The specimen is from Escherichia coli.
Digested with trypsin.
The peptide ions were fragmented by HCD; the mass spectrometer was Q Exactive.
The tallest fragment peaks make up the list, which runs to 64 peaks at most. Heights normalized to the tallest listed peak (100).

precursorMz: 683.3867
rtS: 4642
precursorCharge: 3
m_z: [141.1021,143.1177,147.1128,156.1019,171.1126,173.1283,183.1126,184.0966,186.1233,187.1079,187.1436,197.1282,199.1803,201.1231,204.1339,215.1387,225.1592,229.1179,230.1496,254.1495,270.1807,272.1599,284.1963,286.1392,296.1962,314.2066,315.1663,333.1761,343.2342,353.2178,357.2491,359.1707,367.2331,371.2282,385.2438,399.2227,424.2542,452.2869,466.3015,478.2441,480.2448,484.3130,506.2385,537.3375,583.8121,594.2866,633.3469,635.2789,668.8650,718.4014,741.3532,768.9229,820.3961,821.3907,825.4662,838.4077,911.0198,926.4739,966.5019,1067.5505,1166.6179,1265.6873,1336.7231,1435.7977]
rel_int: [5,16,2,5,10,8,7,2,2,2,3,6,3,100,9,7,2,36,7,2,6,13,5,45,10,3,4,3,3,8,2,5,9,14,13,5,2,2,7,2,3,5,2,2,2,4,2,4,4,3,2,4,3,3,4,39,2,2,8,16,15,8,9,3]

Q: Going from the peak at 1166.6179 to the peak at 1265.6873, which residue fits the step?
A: The match is valine (V): gap 99.0694, residue mass 99.0684.

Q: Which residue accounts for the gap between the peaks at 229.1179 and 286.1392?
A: Between the peaks lies a gap of 57.0213, matching glycine (G), for which the residue mass is 57.0215.

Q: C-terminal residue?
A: K, lysine.

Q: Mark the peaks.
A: y1 147.1128; y2 204.1339; y3 333.1761; y4 480.2448; y5 594.2866; y6 741.3532; y7 838.4077; y8 966.5019; y9 1067.5505; y10 1166.6179; y10^2+ 583.8121; y11 1265.6873; y11^2+ 633.3469; y12 1336.7231; y12^2+ 668.8650; y13 1435.7977; y13^2+ 718.4014; y14^2+ 768.9229; y15^2+ 825.4662; b2 229.1179; b3 286.1392; b4 399.2227; y2-H2O 186.1233; y2-NH3 187.1079; y3-H2O 315.1663; y7-H2O 820.3961; a2 201.1231; a4 371.2282; int LG-CO 143.1177; int LG 171.1126; int LT-CO 187.1436; int LT-H2O 197.1282; int LT 215.1387; int TK 230.1496; int TVA-H2O 254.1495; int VAV 270.1807; int TVA 272.1599; int LGI 284.1963; int LTV-H2O 296.1962; int LTV 314.2066; int PFN 359.1707; int GILT 385.2438; int PFNF 506.2385; int PFNFE 635.2789

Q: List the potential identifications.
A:
1. DLGILTVAVVTKPFNFEGK (confident)

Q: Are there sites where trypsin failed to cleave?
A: No.